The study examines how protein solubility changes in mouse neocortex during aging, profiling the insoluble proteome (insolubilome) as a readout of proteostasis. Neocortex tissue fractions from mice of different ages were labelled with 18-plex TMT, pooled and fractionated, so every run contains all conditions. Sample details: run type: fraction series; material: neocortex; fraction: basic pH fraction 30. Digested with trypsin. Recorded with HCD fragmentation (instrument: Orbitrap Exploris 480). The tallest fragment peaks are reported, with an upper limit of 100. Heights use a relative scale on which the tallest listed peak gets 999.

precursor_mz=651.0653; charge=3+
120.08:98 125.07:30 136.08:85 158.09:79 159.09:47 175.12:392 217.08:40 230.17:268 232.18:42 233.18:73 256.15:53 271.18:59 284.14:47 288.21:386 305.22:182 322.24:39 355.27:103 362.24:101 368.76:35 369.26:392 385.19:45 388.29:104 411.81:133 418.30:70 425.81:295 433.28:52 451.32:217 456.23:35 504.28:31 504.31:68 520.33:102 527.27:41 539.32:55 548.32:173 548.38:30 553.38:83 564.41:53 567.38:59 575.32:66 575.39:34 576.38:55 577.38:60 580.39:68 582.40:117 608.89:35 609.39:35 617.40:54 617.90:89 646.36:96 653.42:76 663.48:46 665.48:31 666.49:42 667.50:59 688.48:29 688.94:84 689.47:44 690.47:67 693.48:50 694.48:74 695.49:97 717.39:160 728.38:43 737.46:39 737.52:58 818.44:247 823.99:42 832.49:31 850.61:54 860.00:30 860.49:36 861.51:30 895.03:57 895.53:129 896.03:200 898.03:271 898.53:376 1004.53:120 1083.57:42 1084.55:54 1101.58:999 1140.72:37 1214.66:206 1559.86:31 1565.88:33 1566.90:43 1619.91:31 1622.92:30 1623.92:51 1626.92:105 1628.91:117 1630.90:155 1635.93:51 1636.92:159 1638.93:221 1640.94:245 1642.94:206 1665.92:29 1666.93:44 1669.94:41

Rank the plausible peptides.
{"(tmtpro)-K(tmtpro)IPWTAAASELR": "confident"}

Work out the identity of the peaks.
  158.09 y1-NH3
  159.09 imm(W)
  175.12 y1
  217.08 int SE
  256.15 int PW-CO
  271.18 y2-NH3
  284.14 int PW
  288.21 y2
  305.22 tag ion
  369.26 b1++
  385.19 int PWT
  425.81 b2++
  456.23 int PWTA
  504.28 y4
  527.27 int PWTAA
  567.38 b4++
  575.32 y5
  608.89 b5-H2O++
  609.39 b5-H2O++ isotope
  617.90 b5++
  646.36 y6
  653.42 b6++
  688.94 b7++
  717.39 y7
  737.52 b1
  818.44 y8
  823.99 b10-NH3++
  832.49 b10++
  850.61 b2
  1004.53 y9
  1083.57 y10-H2O
  1084.55 y10-NH3
  1101.58 y10
  1214.66 y11

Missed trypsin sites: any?
1 missed, following K1.

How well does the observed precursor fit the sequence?
m/z (calc) = 651.0589; error = +9.9 ppm.

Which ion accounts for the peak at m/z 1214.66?
That's y11 at m/z 1214.66, in other words the last 11 residues (IPWTAAASELR), charge 1+.

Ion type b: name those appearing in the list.
b1, b2, b4, b5, b6, b7 and b10.